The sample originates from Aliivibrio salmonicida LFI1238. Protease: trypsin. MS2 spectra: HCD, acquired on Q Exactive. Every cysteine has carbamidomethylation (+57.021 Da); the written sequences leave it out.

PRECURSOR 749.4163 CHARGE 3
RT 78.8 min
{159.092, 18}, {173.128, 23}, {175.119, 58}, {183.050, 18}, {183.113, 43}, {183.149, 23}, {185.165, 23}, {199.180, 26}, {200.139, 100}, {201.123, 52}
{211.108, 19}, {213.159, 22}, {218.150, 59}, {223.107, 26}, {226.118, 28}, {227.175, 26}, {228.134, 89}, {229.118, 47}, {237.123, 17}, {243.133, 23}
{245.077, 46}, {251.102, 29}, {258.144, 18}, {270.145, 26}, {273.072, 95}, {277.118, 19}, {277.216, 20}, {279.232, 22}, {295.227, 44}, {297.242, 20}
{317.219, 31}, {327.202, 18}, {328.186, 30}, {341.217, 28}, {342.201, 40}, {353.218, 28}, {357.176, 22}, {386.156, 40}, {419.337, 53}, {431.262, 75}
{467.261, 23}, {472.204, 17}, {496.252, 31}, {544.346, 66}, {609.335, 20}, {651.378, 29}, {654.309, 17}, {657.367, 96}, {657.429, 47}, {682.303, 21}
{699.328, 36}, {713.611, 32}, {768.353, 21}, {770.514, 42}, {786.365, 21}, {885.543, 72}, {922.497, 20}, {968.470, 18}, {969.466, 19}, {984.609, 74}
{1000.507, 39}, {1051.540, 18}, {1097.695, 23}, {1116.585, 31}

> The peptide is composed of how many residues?
20 amino acid residues.

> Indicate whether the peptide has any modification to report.
No reportable modification.

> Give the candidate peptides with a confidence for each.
{"NLEDNLSISYLVDLLLNVAK": "very high, 99%"}

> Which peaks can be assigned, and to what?
218.15 y2, 317.22 y3, 431.26 y4, 544.35 y5, 657.43 y6, 770.51 y7, 885.54 y8, 984.61 y9, 1097.70 y10, 228.13 b2, 357.18 b3, 472.20 b4, 699.33 b6, 786.37 b7, 201.12 y2-NH3, 211.11 b2-NH3, 682.30 b6-NH3, 768.35 b7-H2O, 968.47 b9-H2O, 200.14 a2, 185.17 internal-LV-CO, 199.18 internal-LL-CO, 213.16 internal-LV, 223.11 internal-SY-CO, 227.18 internal-LL, 229.12 internal-DL, 243.13 internal-LE, 245.08 internal-ED, 251.10 internal-SY, 327.20 internal-LNV, 328.19 internal-LVD, 341.22 internal-LLN, 342.20 internal-DLL, 969.47 b9-H2O iso1